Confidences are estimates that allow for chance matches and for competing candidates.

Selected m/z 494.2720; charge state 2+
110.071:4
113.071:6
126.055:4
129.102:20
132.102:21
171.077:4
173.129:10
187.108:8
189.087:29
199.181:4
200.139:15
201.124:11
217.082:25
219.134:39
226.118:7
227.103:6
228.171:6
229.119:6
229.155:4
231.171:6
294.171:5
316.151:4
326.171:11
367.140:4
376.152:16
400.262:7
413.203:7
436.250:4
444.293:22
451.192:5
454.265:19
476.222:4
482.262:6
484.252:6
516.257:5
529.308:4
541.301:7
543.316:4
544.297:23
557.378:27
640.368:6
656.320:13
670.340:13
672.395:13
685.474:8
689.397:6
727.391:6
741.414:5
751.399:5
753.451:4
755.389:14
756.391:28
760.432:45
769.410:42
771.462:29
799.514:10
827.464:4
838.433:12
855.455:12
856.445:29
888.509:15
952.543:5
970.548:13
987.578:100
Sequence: SEVKPEVSL
Estimated probability: 99%
PTMs: none
Formula: C43H74N10O16
Calculated monoisotopic mass: 986.5284 Da
Precursor mass error: +1.0 ppm
Intensity explained: 40%
Bonds covered: 7 of 8
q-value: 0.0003
Precursor neutral mass: 986.529 Da
Fragment matches:
132.102	y1
189.087	a2
201.124	y2-18
217.082	b2
219.134	y2
316.151	b3
326.171	internal PEV
413.203	internal PEVS
454.265	internal EVKP
541.301	b5
544.297	y5
670.340	b6
672.395	y6
741.414	a7
751.399	b7-18
753.451	y7-18
769.410	b7
771.462	y7
838.433	b8-18
856.445	b8

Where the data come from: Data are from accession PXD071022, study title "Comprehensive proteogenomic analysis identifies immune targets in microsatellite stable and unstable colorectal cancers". Organism(s): Homo sapiens. Conditions of this sample: material: primary tumor tissue (colon); clinical group: colorectal adenocarcinoma; extract: HLA class I peptides (W6/32 immunoprecipitation). No enzymatic digestion preceded the measurement of these peptides. Analysis was carried out on Orbitrap Ascend.